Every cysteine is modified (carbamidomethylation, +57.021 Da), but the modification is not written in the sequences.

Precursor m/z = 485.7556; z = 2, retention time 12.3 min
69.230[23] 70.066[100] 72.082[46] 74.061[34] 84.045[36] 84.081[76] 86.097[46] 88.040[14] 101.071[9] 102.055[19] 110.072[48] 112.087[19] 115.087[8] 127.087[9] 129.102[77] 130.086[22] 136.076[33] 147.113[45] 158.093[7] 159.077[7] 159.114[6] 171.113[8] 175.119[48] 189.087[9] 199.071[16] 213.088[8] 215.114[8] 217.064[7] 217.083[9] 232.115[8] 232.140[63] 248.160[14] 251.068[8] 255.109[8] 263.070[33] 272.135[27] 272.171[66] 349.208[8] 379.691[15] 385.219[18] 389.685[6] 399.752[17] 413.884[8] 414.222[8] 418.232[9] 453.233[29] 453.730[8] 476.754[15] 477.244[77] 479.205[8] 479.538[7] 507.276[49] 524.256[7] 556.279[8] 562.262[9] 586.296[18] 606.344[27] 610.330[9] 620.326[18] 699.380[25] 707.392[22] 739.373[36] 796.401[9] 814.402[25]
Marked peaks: 70.066 = immonium P, 84.045 = immonium E-H2O, 86.097 = immonium L/I, 88.040 = immonium D, 101.071 = immonium Q, 102.055 = immonium E, 112.087 = immonium R-NH3, 158.093 = y1-NH3, 175.119 = y1, 215.114 = y2-NH3, 232.140 = y2, 255.109 = b2-NH3, 272.135 = b2, 385.219 = b3, 476.754 = parent-H2O²⁺, 477.244 = parent-NH3²⁺, 586.296 = y5, 610.330 = b5, 699.380 = y6, 739.373 = b6, 796.401 = b7, 814.402 = y7
Proposed sequence: RDLPQEGR 0.99
Modified residues: none
Theoretical neutral mass: 969.4992 Da
Intensity explained: 42%
Bonds covered: 6 of 7
Observed mass: 969.497 Da
Order not fixed by the main ion series: P4-Q5

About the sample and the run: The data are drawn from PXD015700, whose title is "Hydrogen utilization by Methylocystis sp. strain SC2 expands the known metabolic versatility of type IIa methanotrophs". Biological source: Methylocystis hydrogenophila. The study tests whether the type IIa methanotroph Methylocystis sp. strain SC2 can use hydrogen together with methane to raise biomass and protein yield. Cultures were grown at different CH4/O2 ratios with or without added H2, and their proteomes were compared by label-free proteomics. Conditions of this sample: strain: SC2; material: cells. Digestion: trypsin. Mass spectrometer: Q Exactive.